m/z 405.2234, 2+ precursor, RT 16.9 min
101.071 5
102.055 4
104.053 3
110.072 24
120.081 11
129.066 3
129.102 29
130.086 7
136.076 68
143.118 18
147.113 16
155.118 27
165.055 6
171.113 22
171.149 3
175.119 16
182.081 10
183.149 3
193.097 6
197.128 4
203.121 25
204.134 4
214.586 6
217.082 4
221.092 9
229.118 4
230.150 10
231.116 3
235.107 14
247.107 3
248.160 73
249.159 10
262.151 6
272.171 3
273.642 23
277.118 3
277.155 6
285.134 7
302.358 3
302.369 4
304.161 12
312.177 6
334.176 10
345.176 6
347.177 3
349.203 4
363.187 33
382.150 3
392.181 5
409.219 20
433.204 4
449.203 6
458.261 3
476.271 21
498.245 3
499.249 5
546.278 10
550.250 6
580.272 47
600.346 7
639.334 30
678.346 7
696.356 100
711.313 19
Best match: LGYIDTK
Confidence: 0.99
Modifications: none
Monoisotopic mass: 808.4331 Da
Matched intensity: 58%
Bonds covered: 6 of 6
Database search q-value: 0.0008
Measured neutral mass: 808.432 Da
Stretches of unproven order: none
Fragment assignments:
101.071 5 [n/a]
102.055 4 [n/a]
104.053 3 [n/a]
110.072 24 [n/a]
120.081 11 [n/a]
129.066 3 [n/a]
129.102 29 [y1-H2O]
130.086 7 [y1-NH3]
136.076 68 [immonium Y]
143.118 18 [a2]
147.113 16 [y1]
155.118 27 [n/a]
165.055 6 [n/a]
171.113 22 [b2]
171.149 3 [n/a]
175.119 16 [n/a]
182.081 10 [n/a]
183.149 3 [n/a]
193.097 6 [GY-CO internal]
197.128 4 [n/a]
203.121 25 [n/a]
204.134 4 [n/a]
214.586 6 [n/a]
217.082 4 [DT internal]
221.092 9 [GY internal]
229.118 4 [ID internal]
230.150 10 [y2-H2O]
231.116 3 [n/a]
235.107 14 [n/a]
247.107 3 [n/a]
248.160 73 [y2]
249.159 10 [YI-CO internal]
262.151 6 [n/a]
272.171 3 [n/a]
273.642 23 [n/a]
277.118 3 [n/a]
277.155 6 [YI internal]
285.134 7 [n/a]
302.358 3 [n/a]
302.369 4 [n/a]
304.161 12 [n/a]
312.177 6 [n/a]
334.176 10 [b3]
345.176 6 [y3-H2O]
347.177 3 [n/a]
349.203 4 [n/a]
363.187 33 [y3]
382.150 3 [n/a]
392.181 5 [YID internal]
409.219 20 [n/a]
433.204 4 [n/a]
449.203 6 [GYID internal]
458.261 3 [y4-H2O]
476.271 21 [y4]
498.245 3 [n/a]
499.249 5 [n/a]
546.278 10 [n/a]
550.250 6 [n/a]
580.272 47 [n/a]
600.346 7 [n/a]
639.334 30 [y5]
678.346 7 [y6-H2O]
696.356 100 [y6]
711.313 19 [n/a]

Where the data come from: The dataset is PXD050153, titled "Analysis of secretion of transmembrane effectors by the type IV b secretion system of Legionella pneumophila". The material is from Legionella pneumophila. Digested with trypsin. Measured on Q Exactive (HCD).